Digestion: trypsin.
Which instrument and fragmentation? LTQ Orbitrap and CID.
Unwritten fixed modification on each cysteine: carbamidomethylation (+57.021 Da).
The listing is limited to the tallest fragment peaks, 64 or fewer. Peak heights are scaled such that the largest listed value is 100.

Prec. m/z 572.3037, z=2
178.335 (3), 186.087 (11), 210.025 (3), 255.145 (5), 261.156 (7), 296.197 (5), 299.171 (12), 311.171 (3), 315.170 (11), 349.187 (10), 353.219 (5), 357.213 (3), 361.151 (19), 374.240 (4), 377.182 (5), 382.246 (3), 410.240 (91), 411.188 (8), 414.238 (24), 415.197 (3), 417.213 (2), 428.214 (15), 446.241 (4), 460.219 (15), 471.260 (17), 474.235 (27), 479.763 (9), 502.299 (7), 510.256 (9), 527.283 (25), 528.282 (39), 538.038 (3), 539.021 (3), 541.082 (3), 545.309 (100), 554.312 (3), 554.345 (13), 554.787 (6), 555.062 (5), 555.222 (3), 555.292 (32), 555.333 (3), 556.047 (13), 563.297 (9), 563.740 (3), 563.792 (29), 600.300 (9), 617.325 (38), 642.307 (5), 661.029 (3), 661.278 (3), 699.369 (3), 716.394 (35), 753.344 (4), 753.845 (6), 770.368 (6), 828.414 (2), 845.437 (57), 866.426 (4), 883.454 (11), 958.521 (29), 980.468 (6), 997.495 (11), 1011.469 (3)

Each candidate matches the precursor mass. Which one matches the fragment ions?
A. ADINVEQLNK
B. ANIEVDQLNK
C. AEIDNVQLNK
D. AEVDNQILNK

B, sequence ANIEVDQLNK. Ion matches (b and y): 7 for A, 16 for B, 7 for C and 5 for D.

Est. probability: 99%
Peak assignments: 261.156: y(2)+ | 374.240: y(3)+ | 502.299: y(4)+ | 617.325: y(5)+ | 716.394: y(6)+ | 845.437: y(7)+ | 958.521: y(8)+ | 479.763: y(8)++ | 186.087: b(2)+ | 299.171: b(3)+ | 428.214: b(4)+ | 527.283: b(5)+ | 642.307: b(6)+ | 770.368: b(7)+ | 883.454: b(8)+ | 997.495: b(9)+ | 357.213: y(3)-NH3+ | 600.300: y(5)-NH3+ | 699.369: y(6)-NH3+ | 828.414: y(7)-NH3+ | 411.188: b(4)-NH3+ | 510.256: b(5)-NH3+ | 753.344: b(7)-NH3+ | 866.426: b(8)-NH3+ | 980.468: b(9)-NH3+ | 563.297: parent-H2O++ | 563.792: parent-NH3++